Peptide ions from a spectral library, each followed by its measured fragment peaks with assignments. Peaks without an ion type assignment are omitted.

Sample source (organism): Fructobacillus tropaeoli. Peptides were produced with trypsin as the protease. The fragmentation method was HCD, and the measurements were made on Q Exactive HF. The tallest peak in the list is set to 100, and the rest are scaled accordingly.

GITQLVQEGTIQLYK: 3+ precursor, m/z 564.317
72.08 89 imm(V)
74.06 19 y1²⁺
84.04 33 imm(E-H2O)
84.08 13 imm(K-NH3)
86.10 100 imm(L/I)
101.07 29 imm(Q)
102.06 12 imm(E)
129.10 21 y1-H2O
130.09 9 y1-NH3
136.08 16 imm(Y)
143.12 73 a2
147.11 14 y1
171.11 19 b2
230.11 26 int. TQ
242.15 8 int. QL
244.17 5 a3
272.16 5 b3
310.18 13 y2
343.20 16 int. ITQ
400.22 5 b4
423.26 8 y3
513.30 5 b5
551.32 7 y4
664.40 7 y5
ID confidence: 0.99

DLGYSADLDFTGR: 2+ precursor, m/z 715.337
74.06 20 imm(T)
86.10 100 imm(L/I)
120.08 45 imm(F)
136.08 54 imm(Y)
175.12 10 y1
201.12 70 a2
229.12 37 b2
232.14 8 y2
286.14 37 b3
480.26 12 y4
595.28 9 y5
ID confidence: 0.95

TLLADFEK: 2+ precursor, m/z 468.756
74.06 7 a1
84.04 3 imm(E-H2O)
84.08 2 imm(K-NH3)
86.10 31 imm(L/I)
102.06 1 imm(E)
120.08 14 imm(F)
129.10 4 y1-H2O
130.09 2 y1-NH3
147.11 6 y1
157.13 2 int. LA-CO
185.13 2 int. LA
187.14 100 a2
197.13 1 b2-H2O
215.14 21 b2
235.11 2 int. DF-CO
258.15 4 y2-H2O
263.10 2 int. DF
276.15 6 y2
277.12 3 int. FE
300.15 7 int. LAD
334.14 2 int. ADF
392.15 2 int. DFE
423.22 8 y3
463.18 2 int. ADFE
538.25 4 y4
609.29 8 y5
722.37 15 y6
ID confidence: 0.99

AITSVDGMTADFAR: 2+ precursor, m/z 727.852
72.08 44 imm(V)
74.06 15 imm(T)
86.10 63 imm(L/I)
104.05 3 imm(M)
120.08 14 imm(F)
157.13 100 a2
159.11 10 int. SV-CO
161.09 11 int. TS-CO
171.08 17 int. TS-H2O
175.12 13 y1
185.13 84 b2
187.11 5 int. SV
187.14 3 int. IT-CO
189.09 20 int. TS
215.10 3 int. VD
215.14 5 int. IT
229.13 2 y2-NH3
246.16 7 y2
268.17 8 b3-H2O
270.14 22 int. TSV-H2O
272.12 3 int. VDG
286.18 20 b3
288.16 3 int. TSV
302.13 4 int. SVD
355.20 27 b4-H2O
373.21 4 b4
393.22 28 y3
403.18 6 int. TSVD
454.27 6 b5-H2O
508.25 7 y4
579.29 10 y5
680.33 17 y6
811.38 3 y7
868.39 7 y8
983.42 3 y9
ID confidence: 0.99